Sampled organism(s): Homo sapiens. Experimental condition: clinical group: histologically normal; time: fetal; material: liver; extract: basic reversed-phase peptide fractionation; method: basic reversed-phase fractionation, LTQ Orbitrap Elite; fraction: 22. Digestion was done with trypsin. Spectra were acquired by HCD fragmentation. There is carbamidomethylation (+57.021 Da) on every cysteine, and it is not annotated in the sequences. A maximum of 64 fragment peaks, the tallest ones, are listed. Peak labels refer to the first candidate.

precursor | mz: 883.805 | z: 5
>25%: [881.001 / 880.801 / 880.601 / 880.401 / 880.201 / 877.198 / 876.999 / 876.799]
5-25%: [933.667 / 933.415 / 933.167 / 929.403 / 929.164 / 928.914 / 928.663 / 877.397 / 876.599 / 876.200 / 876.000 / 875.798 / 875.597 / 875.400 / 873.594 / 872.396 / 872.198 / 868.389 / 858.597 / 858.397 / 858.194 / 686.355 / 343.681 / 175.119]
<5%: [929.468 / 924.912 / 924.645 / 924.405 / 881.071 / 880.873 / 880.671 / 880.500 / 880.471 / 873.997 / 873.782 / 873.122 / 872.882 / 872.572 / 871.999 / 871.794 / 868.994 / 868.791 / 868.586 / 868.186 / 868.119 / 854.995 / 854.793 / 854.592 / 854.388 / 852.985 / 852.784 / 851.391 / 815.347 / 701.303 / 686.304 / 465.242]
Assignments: 175.119: y1 | 686.355: y5 | 343.681: y5++ | 929.468: y7 | 465.242: y7++ | 686.304: b6 | 815.347: b7 | 701.303: b11++ | 880.201: parent-H2O^5 | 880.401: parent-NH3^5 | 880.601: parent-NH3^5 M+1 | 880.801: parent-NH3^5 M+2 | 881.001: parent-NH3^5 M+3
Sequence: ESRPSEEREWDREKERDRDNQDREENDKDPERER
Certainty: tentative